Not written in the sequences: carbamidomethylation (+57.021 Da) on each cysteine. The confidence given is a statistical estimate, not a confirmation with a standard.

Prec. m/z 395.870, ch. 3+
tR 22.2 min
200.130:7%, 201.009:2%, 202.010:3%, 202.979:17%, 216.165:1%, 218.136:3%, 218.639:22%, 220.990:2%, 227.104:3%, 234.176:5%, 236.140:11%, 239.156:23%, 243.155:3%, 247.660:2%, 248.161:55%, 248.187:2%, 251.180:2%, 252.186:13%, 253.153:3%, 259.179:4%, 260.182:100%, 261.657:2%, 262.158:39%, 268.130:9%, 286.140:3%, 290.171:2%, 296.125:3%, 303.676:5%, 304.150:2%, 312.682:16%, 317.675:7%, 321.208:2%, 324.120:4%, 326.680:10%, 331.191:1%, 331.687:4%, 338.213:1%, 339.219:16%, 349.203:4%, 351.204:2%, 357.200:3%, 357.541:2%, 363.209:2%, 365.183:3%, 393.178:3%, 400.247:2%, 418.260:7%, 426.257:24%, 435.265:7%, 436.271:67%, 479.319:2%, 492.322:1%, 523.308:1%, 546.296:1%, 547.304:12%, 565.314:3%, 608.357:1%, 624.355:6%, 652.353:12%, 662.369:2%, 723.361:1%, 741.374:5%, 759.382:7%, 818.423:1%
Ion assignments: 252.186 y2 | 339.219 y3 | 436.271 y4 | 218.639 y4^2+ | 565.314 y5 | 662.369 y6 | 331.687 y6^2+ | 260.182 b2 | 234.176 y2-18 | 321.208 y3-18 | 418.260 y4-18 | 547.304 y5-18 | 243.155 b2-17 | 426.257 b4-98 | 523.308 b5-98 | 262.158 b5-98^2+ | 652.353 b6-98 | 326.680 b6-98^2+ | 363.209 p-98^3+ | 227.104 internal PE | 268.130 internal PST-18 | 286.140 internal PST
ID: R(+6.02)PPS(+79.97)PEPSTK(+4.03)
Confidence in the match: 99%
Runners-up: n/a
Modifications: a heavy SILAC label on R1, phosphorylation on S4 and a SILAC label on K10
Molecular formula: C41[13C]6H75[2H]4N14O19P
Intensity explained: 61%
Organism: Homo sapiens

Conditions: Source species: Homo sapiens. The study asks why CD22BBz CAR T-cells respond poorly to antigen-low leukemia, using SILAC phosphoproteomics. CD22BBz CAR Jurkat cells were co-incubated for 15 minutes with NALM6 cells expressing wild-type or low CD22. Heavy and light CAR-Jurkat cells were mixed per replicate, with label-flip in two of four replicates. Sample details: strain: Jurkat (CD22BBz CAR clone) co-incubated with NALM6; material: cells; time: 15 min co-incubation; extract: phosphopeptides (TiO2 and Fe-NTA enrichment); fraction: high pH fraction 11. The peptides result from digestion with trypsin. Peptides were fragmented with HCD and the spectra were recorded on Q Exactive HF-X.